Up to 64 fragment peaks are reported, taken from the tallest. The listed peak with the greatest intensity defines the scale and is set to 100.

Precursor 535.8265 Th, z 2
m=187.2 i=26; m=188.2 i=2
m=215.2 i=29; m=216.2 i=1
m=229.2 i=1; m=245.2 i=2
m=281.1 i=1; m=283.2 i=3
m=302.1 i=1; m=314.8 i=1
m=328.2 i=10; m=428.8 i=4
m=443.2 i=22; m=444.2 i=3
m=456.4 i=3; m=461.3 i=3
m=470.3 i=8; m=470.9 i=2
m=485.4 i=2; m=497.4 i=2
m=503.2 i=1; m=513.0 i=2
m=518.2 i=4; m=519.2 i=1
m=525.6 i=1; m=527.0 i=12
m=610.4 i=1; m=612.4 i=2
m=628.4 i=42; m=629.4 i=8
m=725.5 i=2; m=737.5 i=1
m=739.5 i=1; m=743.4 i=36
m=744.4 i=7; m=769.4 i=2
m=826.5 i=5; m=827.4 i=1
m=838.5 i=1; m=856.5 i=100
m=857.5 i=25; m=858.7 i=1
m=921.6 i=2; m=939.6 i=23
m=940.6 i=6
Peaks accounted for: 187.2 (a2), 215.2 (b2), 328.2 (b3), 428.8 (y8^2), 443.2 (y4), 444.2 (y4+i), 470.3 (b9^2 or y9-H2O^2), 527.0 (prec-H2O^2), 628.4 (b6), 629.4 (b6+i), 743.4 (y7), 744.4 (y7+i), 856.5 (y8), 857.5 (y8+i), 939.6 (b9)
Call: LTLTKAPVDL
Conf.: 98%
Chemical formula: C49H87N11O15; Calculated mass: 1069.6383 Da; Share of listed intensity explained: 86%; Cleavages seen: 4 of 9; Protein match: Complement C4-A (C4A, P0C0L4); Residues: 1200-1209; Species: Homo sapiens; Measured neutral mass: 1069.638 Da

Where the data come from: Species of origin: Homo sapiens. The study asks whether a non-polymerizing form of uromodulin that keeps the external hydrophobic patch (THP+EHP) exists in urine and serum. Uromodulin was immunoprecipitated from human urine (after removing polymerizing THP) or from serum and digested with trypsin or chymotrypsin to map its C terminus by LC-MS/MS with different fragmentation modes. Conditions of this sample: method: Orbitrap Fusion Lumos, chymotrypsin digest, CID. Enzyme: chymotrypsin. Method used for fragmentation: CID. Low-resolution MS/MS; allow 0.5 m/z on fragment masses.